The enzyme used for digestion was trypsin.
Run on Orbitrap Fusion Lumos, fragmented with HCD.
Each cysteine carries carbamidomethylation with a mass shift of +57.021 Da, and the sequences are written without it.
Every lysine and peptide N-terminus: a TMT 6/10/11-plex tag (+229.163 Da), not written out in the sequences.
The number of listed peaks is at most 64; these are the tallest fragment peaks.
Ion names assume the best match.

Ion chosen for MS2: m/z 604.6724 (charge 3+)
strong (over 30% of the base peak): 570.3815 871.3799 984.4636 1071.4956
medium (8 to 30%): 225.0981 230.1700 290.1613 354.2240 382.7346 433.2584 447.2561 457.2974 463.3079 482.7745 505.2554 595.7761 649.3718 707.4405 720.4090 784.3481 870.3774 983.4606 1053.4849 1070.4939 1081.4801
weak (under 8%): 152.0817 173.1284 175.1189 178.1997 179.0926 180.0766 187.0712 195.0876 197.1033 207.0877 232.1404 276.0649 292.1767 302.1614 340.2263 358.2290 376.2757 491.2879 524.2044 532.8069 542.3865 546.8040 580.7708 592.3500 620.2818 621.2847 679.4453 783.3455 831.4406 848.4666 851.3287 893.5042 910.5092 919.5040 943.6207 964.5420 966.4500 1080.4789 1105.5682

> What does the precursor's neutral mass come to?
Take the m/z, subtract 1.00728, multiply what remains by 3, and you get 1810.995 Da.

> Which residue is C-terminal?
Lysine (K)

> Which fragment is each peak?
230.1700 -> intact tag | 354.2240 -> b4 2+ | 358.2290 -> b1 | 376.2757 -> y1 | 382.7346 -> b5 2+ | 447.2561 -> b6 2+ | 457.2974 -> b2 | 463.3079 -> y2 | 482.7745 -> b7 2+ | 542.3865 -> a3 | 546.8040 -> b8 2+ | 570.3815 -> b3 | 592.3500 -> y3 | 649.3718 -> y4 | 679.4453 -> a4 | 707.4405 -> b4 | 720.4090 -> y5 | 831.4406 -> y6-NH3 | 848.4666 -> y6 | 893.5042 -> b6 | 919.5040 -> y7 | 964.5420 -> b7 | 1105.5682 -> y9

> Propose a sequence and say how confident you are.
QVLHGEAQAGESK - high

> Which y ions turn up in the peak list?
y1, y2, y3, y4, y5, y6, y7 and y9.

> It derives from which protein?
Adenylyltransferase and sulfurtransferase MOCS3 (Mocs3, A2BDX3), residues 125 to 137.

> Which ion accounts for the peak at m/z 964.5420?
It is b7 at m/z 964.5420: the first 7 residues (QVLHGEA), charge 1+.